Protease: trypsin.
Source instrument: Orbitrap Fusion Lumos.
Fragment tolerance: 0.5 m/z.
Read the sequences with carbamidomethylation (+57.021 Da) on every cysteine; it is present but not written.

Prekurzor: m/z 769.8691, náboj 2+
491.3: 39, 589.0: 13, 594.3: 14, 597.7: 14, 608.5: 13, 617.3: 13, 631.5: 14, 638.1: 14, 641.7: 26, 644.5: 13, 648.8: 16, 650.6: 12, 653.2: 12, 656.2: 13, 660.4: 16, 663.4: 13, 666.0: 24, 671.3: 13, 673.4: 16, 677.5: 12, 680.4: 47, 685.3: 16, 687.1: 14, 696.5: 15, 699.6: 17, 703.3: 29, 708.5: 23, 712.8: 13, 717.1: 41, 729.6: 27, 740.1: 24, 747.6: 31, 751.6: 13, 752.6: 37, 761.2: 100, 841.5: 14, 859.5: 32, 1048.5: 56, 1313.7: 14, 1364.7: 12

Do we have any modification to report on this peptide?
No, none.

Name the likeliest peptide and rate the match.
HANIEDRPDNTTR (very strong)

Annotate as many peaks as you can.
y4	491.3
b6-NH3	663.4
y11++	666.0
b6	680.4
y6-H2O	685.3
y6	703.3
precursor-H2O++	761.2
y7-H2O	841.5
y7	859.5
b9	1048.5
y11-NH3	1313.7
b12	1364.7